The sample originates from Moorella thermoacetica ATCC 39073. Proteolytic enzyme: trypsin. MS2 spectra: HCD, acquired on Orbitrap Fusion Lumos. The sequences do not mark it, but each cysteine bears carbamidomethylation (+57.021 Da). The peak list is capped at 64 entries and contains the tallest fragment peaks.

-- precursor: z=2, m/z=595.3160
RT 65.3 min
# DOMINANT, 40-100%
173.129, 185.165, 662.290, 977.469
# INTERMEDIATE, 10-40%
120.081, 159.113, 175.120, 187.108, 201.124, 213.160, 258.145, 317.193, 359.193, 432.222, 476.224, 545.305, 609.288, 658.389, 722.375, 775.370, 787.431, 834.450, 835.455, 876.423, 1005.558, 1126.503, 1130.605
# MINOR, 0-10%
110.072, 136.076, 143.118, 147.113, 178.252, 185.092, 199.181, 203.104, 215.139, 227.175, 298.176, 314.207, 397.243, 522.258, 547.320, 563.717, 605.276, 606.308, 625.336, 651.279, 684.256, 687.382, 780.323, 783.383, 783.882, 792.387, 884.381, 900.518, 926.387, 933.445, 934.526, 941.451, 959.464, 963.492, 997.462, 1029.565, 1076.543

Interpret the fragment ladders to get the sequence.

Given a precursor m/z of 595.3160 and a charge of 2+, the neutral mass equals 1188.617 Da.

Starting from water plus a proton (19.018), the y series reads from the C-terminus:
y1 175.120: +156.102 = R
y3 476.224: +301.104 = maybe D + W; order not shown
y4 605.276: +129.052 = E
y5 662.290: +57.014 = G
y6 775.370: +113.080 = L/I
y7 876.423: +101.053 = T
y8 977.469: +101.046 = T
y9 1076.543: +99.074 = V
MH+ minus the last y ion: 113.08 = L/I

b-ion series, N-terminus onward, starting at 1.007 (a proton):
b2 213.160: +212.153 = maybe L/I + V; order not shown
b3 314.207: +101.047 = T

Partial sequence: LVTTLGE[301.104 Da]R. Read L as L or I.

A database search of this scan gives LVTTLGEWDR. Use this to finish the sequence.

WD weighs 301.106, for the gap of 301.104.
The whole peptide comes to 1188.614 Da, against 1188.617 measured.

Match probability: 99%
Interpreted peaks:
ion	m/z
y1 +R	175.120
y3 +WD	476.224
y4 +E	605.276
y5 +G	662.290
y6 +L	775.370
y7 +T	876.423
y8 +T	977.469
y9 +V	1076.543
b2 +LV	213.160
b3 +T	314.207
y8-H2O	959.464
b4-H2O	397.243
a2	185.165
internal TT-H2O	185.092
internal TT	203.104
internal TL	215.139
Probable second peptide in the scan: SLDNSHTELELIDAAR (3+), giving b2 201.124, y3 317.193, y4 432.222, y5 545.305, y6 658.389, y7 787.431, b8 884.381, y8 900.518, b9 997.462, y9 1029.565, b10 1126.503, y10 1130.605